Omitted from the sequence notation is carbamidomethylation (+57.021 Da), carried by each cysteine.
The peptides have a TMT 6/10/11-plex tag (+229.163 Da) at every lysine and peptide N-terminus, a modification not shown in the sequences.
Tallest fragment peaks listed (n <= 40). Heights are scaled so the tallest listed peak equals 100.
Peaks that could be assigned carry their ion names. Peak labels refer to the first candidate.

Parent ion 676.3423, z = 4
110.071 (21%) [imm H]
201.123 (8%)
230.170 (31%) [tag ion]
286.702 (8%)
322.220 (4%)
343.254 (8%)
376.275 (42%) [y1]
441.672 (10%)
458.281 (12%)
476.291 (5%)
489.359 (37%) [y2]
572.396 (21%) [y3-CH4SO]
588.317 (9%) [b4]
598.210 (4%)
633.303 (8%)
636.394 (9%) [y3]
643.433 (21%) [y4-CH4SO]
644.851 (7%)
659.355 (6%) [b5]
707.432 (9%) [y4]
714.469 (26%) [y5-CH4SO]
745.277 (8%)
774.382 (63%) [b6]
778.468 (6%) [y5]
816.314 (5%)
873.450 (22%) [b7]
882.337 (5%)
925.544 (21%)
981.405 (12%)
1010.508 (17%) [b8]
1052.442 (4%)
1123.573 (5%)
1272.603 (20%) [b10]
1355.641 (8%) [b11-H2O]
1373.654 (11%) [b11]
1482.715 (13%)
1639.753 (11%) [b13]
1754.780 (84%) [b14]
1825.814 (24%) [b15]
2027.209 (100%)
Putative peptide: ATGEADVHFDTHEDAVAAM[Oxidation]LK, confident, 99%
Chemical formula: C111[13C]8H186N28[15N]2O39S
Precursor mass error: -0.8 ppm
Bond coverage: 15 of 20
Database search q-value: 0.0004

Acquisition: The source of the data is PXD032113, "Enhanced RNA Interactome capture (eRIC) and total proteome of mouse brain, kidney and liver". The sample is from Mus musculus. The sample: strain: C57BL/6J; genotype: wild type. Protein cleavage by trypsin. Tandem mass spectra were obtained on Orbitrap Fusion Lumos.